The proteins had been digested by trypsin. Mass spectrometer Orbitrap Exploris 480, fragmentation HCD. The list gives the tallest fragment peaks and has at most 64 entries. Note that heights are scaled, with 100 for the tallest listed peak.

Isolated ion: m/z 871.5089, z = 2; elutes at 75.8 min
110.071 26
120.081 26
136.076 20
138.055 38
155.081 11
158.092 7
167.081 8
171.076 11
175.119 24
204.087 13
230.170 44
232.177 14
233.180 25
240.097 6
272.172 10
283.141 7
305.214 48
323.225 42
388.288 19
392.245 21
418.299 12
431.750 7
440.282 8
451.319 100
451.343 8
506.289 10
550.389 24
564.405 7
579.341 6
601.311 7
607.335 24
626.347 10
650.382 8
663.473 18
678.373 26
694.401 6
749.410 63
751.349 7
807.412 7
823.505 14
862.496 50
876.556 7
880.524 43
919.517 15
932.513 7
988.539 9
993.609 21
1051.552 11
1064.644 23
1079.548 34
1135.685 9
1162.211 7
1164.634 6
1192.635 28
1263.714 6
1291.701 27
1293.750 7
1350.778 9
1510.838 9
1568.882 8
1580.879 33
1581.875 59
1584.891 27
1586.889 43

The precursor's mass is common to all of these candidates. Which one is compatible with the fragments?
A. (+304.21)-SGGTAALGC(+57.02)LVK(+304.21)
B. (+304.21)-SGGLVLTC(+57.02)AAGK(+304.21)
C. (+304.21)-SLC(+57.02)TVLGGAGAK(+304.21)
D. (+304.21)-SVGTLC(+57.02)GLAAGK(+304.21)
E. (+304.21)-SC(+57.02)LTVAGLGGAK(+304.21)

Final answer: A, (+304.21)-SGGTAALGC(+57.02)LVK(+304.21).

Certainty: high
Fragment matches:
mz,ion
451.319,y1
749.410,b6
862.496,b7
305.214,tag ion
880.524,y5
1079.548,b9
1192.635,b10
1291.701,b11
678.373,b5
550.389,y2
607.335,b4
1064.644,y7
392.245,b1
993.609,y6
663.473,y3
919.517,b8
823.505,y4
1051.552,a9
506.289,b3
1350.778,y11
1135.685,y8
650.382,a5
1293.750,y10
579.341,a4
1164.634,a10